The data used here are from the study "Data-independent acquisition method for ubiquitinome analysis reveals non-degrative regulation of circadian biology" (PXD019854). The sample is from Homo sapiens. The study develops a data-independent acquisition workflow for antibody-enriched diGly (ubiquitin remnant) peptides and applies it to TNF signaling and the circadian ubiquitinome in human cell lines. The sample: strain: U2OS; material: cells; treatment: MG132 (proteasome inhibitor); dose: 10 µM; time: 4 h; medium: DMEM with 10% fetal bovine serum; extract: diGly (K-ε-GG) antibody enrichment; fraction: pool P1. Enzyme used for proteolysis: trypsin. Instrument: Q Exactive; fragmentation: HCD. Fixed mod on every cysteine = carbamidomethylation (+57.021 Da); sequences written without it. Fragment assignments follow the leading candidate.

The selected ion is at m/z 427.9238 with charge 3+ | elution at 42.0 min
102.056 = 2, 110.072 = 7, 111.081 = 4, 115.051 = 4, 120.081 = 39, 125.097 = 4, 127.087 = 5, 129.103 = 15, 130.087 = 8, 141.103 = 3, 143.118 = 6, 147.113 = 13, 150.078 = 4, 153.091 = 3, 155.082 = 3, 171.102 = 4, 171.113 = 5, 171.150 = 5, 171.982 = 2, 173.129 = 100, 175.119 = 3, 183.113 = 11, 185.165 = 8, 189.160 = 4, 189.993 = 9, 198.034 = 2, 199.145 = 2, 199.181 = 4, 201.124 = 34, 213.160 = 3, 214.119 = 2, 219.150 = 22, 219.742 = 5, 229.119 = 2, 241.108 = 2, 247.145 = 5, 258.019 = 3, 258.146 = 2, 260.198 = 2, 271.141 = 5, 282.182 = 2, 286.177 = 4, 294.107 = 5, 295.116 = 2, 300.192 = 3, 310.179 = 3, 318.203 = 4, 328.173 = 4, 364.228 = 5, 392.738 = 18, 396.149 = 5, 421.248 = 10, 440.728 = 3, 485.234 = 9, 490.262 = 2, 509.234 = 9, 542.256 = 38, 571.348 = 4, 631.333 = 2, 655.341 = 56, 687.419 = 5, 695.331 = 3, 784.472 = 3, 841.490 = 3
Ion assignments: y1 147.113; y2 260.198; y5 687.419; y6 784.472; y6^2+ 392.738; y7 841.490; y7^2+ 421.248; b2 229.119; y1-H2O 129.103; y1-NH3 130.087; b3-H2O 310.179; a1 102.056; a2 201.124; a3 300.192
Peptide: EVVLGPGK[+114.0429]QLK (99%)
Molecular formula: C57H100N16O17; Monoisotopic mass: 1280.7452 Da; Explained intensity: 21%; Protein: Tripartite motif-containing protein 6 (TRIM6, Q9C030); Protein positions: 83-93; Taxon: Homo sapiens; Neutral mass: 1280.750 Da; Order not shown by the fragments: E1-V2, V3-L4, G7-Q9